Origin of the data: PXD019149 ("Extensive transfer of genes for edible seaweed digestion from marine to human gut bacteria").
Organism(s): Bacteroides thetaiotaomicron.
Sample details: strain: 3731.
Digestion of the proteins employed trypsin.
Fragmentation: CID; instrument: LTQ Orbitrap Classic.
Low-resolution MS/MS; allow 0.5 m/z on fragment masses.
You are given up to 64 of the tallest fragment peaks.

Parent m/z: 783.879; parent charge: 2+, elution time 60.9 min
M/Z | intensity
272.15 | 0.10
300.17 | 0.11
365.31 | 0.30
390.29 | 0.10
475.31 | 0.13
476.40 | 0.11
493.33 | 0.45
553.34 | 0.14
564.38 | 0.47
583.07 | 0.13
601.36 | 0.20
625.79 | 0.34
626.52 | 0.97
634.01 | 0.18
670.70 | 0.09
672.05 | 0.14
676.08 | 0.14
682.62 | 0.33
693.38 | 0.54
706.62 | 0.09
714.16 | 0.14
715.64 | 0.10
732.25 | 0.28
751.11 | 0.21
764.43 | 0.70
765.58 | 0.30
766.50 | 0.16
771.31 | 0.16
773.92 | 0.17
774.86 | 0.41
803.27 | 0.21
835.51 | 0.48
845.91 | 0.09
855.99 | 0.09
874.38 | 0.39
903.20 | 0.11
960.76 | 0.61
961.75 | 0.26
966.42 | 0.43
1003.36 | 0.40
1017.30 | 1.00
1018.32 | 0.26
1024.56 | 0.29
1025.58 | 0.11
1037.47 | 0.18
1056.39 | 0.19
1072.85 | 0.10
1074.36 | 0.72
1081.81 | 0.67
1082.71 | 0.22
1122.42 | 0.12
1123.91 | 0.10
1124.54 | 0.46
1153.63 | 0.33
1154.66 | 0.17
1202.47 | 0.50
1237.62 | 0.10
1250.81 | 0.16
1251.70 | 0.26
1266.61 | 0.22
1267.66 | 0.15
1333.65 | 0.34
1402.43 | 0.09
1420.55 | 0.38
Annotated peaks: 365.31 [y(3) +MSK], 493.33 [y(4) +Q], 564.38 [y(5) +A], 693.38 [y(6) +E], 764.43 [y(7) +A], 835.51 [y(8) +A], 966.42 [y(9) +M], 1037.47 [y(10) +A], 1124.54 [y(11) +S], 1237.62 [y(12) +I], 676.08 [y(13)^2+ +L], 601.36 [b(6)], 732.25 [b(7) +M], 803.27 [b(8) +A], 874.38 [b(9) +A], 1003.36 [b(10) +E], 1074.36 [b(11) +A], 1202.47 [b(12) +Q], 1333.65 [b(13) +M], 1420.55 [b(14) +S], 1056.39 [b(11)-18], 774.86 [prec-18^2+], 765.58 [y(7) M+1]
Proposed peptide: SELISAMAAEAQMSK, probability 99%
Molecular formula: C64H111N17O24S2 | Calculated monoisotopic mass: 1565.7429 Da | Intensity explained: 48% | From protein: DNA-binding protein HU-beta (hupB, A0A0P0EZV0) | Position in protein: 4-18 | Measured neutral mass: 1565.743 Da